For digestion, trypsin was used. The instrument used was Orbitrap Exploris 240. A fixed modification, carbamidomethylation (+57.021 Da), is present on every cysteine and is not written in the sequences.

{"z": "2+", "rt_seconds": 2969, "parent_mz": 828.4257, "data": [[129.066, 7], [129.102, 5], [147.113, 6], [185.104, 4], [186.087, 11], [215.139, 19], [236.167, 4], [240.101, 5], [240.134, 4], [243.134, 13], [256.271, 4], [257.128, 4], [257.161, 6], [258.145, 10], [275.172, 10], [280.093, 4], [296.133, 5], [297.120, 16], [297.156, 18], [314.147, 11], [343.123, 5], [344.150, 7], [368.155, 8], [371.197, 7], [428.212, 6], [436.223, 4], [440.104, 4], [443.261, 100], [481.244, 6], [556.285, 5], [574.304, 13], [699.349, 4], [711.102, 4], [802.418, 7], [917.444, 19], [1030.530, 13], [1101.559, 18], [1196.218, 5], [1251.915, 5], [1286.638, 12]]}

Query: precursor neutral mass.
Subtract 1.00728 from the m/z and multiply the result by 2: 1654.837 Da.

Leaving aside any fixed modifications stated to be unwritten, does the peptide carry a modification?
Nope.

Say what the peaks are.
y1 +K 147.113, y2 +Q 275.172, y4 +PA 443.261, y5 +M 574.304, y7 +DL 802.418, b2 +LE 243.134, b3 +Q 371.197, b4 +G 428.212, y1-H2O 129.102, y2-H2O 257.161, y2-NH3 258.145, a2 215.139, int. QG 186.087, int. GQA 257.128, int. PAQ 297.156, int. QGQ 314.147

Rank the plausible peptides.
  LEQGQAINDLMPAQK (prob. 99%)

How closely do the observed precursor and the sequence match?
m/z calculated: 828.4247. Resulting error: +1.2 ppm.